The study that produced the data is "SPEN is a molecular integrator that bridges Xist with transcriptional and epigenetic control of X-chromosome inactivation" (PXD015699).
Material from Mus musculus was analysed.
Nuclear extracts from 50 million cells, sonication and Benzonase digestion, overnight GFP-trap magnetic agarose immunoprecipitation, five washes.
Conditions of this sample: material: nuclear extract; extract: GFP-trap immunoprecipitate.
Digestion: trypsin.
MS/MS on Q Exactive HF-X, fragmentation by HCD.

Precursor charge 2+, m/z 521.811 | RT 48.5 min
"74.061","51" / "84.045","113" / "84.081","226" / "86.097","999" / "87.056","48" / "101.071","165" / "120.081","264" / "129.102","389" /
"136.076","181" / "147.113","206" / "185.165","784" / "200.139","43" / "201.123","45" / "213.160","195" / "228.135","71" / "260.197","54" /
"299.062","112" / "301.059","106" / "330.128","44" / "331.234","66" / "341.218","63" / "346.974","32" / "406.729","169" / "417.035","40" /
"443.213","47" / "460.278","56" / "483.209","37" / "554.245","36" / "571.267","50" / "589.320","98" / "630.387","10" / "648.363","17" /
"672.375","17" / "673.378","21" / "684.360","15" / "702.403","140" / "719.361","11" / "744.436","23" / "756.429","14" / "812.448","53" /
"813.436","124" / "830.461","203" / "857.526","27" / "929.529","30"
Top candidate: LVQIEEAIK
Estimated confidence: 0.99
Calculated mass: 1041.6070 Da
Share of listed intensity explained: 79%
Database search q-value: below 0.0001
Taxon: Mus musculus
Precursor neutral mass: 1041.607 Da
Labelled peaks: 147.113 y_1 +K, 260.197 y_2 +I, 331.234 y_3 +A, 460.278 y_4 +E, 589.320 y_5 +E, 702.403 y_6 +I, 830.461 y_7 +Q, 929.529 y_8 +V, 213.160 b_2 +LV, 341.218 b_3 +Q, 129.102 y_1-H2O, 812.448 y_7-H2O, 813.436 y_7-NH3, 406.729 y_7-H2O^2, 185.165 a_2, 200.139 internal-VQ-CO, 228.135 internal-VQ, 330.128 internal-EEA, 443.213 internal-IEEA, 84.045 imm(E-H2O), 84.081 imm(K-NH3), 86.097 imm(L/I), 101.071 imm(Q)